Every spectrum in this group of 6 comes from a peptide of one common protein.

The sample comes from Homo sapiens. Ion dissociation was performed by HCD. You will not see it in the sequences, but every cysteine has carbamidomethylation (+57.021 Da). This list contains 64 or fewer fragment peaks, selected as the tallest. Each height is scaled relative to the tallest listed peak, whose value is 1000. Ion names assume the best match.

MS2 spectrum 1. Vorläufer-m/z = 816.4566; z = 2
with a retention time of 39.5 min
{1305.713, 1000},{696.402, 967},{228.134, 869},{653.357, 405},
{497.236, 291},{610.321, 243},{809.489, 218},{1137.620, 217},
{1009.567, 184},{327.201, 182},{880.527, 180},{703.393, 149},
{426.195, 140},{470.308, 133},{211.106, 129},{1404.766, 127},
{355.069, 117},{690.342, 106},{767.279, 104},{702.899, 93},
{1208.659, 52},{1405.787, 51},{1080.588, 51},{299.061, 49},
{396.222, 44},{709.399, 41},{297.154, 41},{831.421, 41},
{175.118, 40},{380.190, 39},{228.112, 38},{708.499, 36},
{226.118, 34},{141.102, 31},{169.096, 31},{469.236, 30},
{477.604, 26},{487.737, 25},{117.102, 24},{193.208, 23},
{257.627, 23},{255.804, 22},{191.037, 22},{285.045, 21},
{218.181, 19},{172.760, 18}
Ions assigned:
ion	m/z
y1 +R	175.118
y4 +PVV	470.308
y6 +PE	696.402
y7 +I	809.489
y8 +A	880.527
y9 +E	1009.567
y10 +A	1080.588
y11 +G	1137.620
y12 +A	1208.659
y13 +P	1305.713
y13 2+	653.357
y14 +V	1404.766
y14 2+	702.899
b2 +VQ	228.134
b3 +V	327.201
b2-NH3	211.106
internal PA-CO	141.102
internal PA	169.096
internal PAG	226.118
internal PAGA	297.154
internal QVPA	396.222
internal PAGAE	426.195
internal PAGAEA	497.236
Possible sequences:
#1 VQVPAGAEAIPEPVVR: almost certain

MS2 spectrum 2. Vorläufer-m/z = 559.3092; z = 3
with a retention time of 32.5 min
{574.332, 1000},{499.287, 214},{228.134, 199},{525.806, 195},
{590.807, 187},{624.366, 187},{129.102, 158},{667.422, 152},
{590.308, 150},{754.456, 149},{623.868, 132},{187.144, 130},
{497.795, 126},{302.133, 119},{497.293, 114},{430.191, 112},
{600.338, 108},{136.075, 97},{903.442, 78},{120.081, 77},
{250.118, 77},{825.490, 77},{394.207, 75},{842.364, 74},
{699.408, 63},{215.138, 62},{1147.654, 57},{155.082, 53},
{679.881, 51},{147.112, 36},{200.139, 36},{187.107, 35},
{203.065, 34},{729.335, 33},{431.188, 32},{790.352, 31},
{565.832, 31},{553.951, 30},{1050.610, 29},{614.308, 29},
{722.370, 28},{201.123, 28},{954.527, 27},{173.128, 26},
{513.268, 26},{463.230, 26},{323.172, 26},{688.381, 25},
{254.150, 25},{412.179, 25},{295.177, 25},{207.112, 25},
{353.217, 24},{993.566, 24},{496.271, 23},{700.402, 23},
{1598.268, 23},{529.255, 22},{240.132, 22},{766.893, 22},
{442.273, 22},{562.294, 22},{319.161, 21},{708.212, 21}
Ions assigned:
ion	m/z
y4	442.273
y6 +PK	667.422
y7 +S	754.456
y8 +A	825.490
y10 +PA	993.566
y10 2+	497.293
y11 +G	1050.610
y11 2+	525.806
y12 +P	1147.654
y12 2+	574.332
y13 2+ +V	623.868
b2 +SD	203.065
b3 +V	302.133
b4 +Q	430.191
b5 +V	529.255
b4-H2O	412.179
internal PG	155.082
internal VQ-CO	200.139
internal VQ	228.134
internal PAA	240.132
internal VPG	254.150
internal PGPA	323.172
internal PGPAA	394.207
y10 2+ 13C	497.795
y13 2+ 13C	624.366
Possible sequences:
#1 SDVQVPGPAASPKPLGR: almost certain

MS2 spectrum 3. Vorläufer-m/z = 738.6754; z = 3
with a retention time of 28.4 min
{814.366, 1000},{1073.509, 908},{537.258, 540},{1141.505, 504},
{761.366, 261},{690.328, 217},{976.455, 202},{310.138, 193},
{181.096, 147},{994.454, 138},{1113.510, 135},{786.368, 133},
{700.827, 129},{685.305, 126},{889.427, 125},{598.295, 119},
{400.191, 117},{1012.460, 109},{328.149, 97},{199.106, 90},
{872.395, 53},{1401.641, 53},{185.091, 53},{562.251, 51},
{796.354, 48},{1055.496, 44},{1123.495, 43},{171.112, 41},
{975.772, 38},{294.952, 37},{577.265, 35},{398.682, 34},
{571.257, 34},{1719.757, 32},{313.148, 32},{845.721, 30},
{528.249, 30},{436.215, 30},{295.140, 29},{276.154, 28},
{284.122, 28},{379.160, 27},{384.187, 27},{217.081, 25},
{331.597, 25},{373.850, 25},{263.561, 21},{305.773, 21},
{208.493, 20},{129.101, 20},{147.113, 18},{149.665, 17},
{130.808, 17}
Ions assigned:
ion	m/z
y1 +K	147.113
y2 +E	276.154
y6	690.328
y7 +A	761.366
y8 +Q	889.427
y9 +S	976.455
y10 +P	1073.509
y10 2+	537.258
y13 2+ +PTE	700.827
b3 +RNE	400.191
b5 +PT	598.295
b7 +SE	814.366
b9 +PT	1012.460
b10 +E	1141.505
b10 2+	571.257
y1-H2O	129.101
y8-NH3	872.395
y8-H2O 2+	436.215
y10-H2O	1055.496
y10-H2O 2+	528.249
b7-H2O	796.354
b7-H2O 2+	398.682
b9-H2O	994.454
b10-H2O	1123.495
b10-H2O 2+	562.251
a7	786.368
a10	1113.510
internal PT-CO	171.112
internal PT-H2O	181.096
internal PS	185.091
internal PT	199.106
internal SE	217.081
internal PSQ-H2O	295.140
internal EPT-H2O	310.138
internal PSQ	313.148
internal EPT	328.149
internal PSQA	384.187
Possible sequences:
#1 RNEPTSEPTEPSQAGEDLEK: almost certain

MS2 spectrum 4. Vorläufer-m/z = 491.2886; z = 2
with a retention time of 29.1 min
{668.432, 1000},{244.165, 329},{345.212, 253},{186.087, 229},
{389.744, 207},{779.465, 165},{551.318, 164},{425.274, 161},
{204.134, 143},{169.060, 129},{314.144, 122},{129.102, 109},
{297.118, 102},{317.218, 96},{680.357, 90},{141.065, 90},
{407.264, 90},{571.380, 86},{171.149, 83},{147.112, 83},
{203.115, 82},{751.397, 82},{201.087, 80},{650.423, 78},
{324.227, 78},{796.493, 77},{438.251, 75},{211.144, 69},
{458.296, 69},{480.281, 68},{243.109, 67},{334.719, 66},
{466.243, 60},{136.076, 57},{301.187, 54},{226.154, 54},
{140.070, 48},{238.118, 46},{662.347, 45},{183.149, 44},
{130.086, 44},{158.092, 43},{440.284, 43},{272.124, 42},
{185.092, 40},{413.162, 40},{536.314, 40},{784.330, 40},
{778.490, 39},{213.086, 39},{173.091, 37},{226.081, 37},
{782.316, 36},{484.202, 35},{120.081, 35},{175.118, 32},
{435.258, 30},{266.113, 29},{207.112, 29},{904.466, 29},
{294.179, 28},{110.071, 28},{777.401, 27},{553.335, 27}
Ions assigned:
ion	m/z
y1 +K	147.112
y2 +P	244.165
y3 +T	345.212
y4 +L	458.296
y5 +L	571.380
y6 +P	668.432
y6 2+	334.719
y7 +Q	796.493
b2 +AN	186.087
b3 +Q	314.144
y1-H2O	129.102
y1-NH3	130.086
y2-H2O	226.154
y4-H2O	440.284
y6-H2O	650.423
y7-NH3	779.465
y7-H2O 2+	389.744
b2-NH3	169.060
b3-NH3	297.118
a2	158.092
internal PL-CO	183.149
internal PL	211.144
internal NQ	243.109
internal PLL	324.227
internal PLLT	425.274
Possible sequences:
#1 ANQPLLTPK: almost certain

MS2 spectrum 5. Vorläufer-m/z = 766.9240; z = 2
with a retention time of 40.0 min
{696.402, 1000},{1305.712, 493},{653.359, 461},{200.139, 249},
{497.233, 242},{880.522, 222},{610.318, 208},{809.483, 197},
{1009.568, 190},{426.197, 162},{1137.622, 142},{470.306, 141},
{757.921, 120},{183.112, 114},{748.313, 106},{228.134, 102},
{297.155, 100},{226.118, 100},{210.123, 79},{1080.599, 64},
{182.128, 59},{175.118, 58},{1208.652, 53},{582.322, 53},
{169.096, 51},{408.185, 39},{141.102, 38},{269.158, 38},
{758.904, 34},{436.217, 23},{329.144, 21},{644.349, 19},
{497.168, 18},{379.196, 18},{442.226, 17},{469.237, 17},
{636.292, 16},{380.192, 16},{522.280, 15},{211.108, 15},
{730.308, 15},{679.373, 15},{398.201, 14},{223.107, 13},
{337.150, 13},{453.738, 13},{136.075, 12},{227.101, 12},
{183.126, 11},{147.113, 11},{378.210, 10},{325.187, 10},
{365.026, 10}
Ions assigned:
ion	m/z
y1 +R	175.118
y4 +PVV	470.306
y6 +PE	696.402
y7 +I	809.483
y8 +A	880.522
y9 +E	1009.568
y10 +A	1080.599
y11 +G	1137.622
y12 +A	1208.652
y13 +P	1305.712
y13 2+	653.359
b2 +QV	228.134
b3 +P	325.187
y5-NH3	582.322
y6-NH3	679.373
y13-H2O 2+	644.349
b2-H2O	210.123
b2-NH3	211.108
b4-H2O	378.210
b4-NH3	379.196
b5-NH3	436.217
b7-NH3	636.292
a2	200.139
parent-H2O 2+	757.921
internal PA-CO	141.102
internal PA	169.096
internal PAG	226.118
internal PE	227.101
internal PAGA	297.155
internal AGAE	329.144
internal PAGAE	426.197
internal PAGAEA	497.233
Possible sequences:
#1 QVPAGAEAIPEPVVR: almost certain

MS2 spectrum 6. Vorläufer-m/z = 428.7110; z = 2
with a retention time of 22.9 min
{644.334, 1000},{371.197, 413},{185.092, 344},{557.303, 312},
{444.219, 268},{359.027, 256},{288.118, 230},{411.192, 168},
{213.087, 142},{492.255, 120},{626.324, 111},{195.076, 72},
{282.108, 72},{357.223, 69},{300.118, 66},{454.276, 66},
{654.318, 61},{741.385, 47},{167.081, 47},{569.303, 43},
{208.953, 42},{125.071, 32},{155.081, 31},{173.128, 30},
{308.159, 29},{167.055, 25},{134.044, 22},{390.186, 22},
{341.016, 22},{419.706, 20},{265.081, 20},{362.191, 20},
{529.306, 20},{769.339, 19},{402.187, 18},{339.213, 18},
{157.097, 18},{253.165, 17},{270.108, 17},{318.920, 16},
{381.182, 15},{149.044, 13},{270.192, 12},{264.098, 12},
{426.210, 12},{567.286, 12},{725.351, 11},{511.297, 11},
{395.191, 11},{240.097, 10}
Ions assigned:
ion	m/z
y1 +D	134.044
y3 +PG	288.118
y4 +R	444.219
y5 +L	557.303
y6 +S	644.334
y7 +P	741.385
y7 2+	371.197
b2 +DP	213.087
b3 +S	300.118
b5 +LR	569.303
b7 2+ +PG	362.191
y3-H2O	270.108
y4-H2O	426.210
y6-H2O	626.324
b2-H2O	195.076
b3-H2O	282.108
b4-H2O	395.191
a2	185.092
parent-H2O 2+	419.706
internal PG	155.081
internal LR	270.192
internal SLR-H2O	339.213
internal SLR	357.223
internal PSLR	454.276
Possible sequences:
#1 DPSLRPGD: almost certain

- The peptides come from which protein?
  E3 ubiquitin-protein ligase Jade-2 (JADE2, Q9NQC1).

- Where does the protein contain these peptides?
  VQVPAGAEAIPEPVVR (89-104), QVPAGAEAIPEPVVR (90-104), RNEPTSEPTEPSQAGEDLEK (370-389), ANQPLLTPK (439-447), DPSLRPGD (582-589), SDVQVPGPAASPKPLGR (691-707).

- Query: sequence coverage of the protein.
  Coverage = 70/790 residues = 9%.